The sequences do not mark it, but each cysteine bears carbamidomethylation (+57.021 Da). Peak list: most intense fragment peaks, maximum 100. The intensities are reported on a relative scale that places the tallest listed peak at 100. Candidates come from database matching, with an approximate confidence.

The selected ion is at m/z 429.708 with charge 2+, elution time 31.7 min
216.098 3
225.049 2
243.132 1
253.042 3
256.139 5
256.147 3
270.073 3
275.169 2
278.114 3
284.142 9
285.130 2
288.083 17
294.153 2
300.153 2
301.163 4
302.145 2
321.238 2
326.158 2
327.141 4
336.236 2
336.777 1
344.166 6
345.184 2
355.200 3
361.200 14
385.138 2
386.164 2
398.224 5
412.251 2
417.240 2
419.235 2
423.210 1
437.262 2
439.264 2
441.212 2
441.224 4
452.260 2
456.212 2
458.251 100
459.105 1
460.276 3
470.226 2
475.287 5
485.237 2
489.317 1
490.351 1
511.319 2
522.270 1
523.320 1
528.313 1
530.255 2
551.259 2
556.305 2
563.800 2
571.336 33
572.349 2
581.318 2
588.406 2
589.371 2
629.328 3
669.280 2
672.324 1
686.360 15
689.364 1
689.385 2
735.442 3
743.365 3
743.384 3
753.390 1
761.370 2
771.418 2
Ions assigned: 361.200 is y2 +WR, 458.251 is y3 +P, 571.336 is y4 +L, 686.360 is y5 +D, 743.384 is y6 +G, 288.083 is b3 +DGD, 441.224 is y3-NH3, 270.073 is b3-H2O, 256.147 is internal PW-CO, 284.142 is internal PW
Possible identities:
- DGDLPWR	0.99
PTMs: none | Molecular formula: C38H55N11O12 | Bonds covered: 5 of 6 | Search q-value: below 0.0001 | Organism: Caulobacter vibrioides | Measured neutral mass: 857.401 Da | Residues the ladder does not order: W6-R7

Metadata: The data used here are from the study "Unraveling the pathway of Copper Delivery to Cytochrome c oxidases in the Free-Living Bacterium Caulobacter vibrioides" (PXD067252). The sample under study is from Caulobacter vibrioides NA1000. Recorded for this sample: strain: NA1000; material: whole cells. The digesting enzyme was trypsin. Which instrument? timsTOF Pro.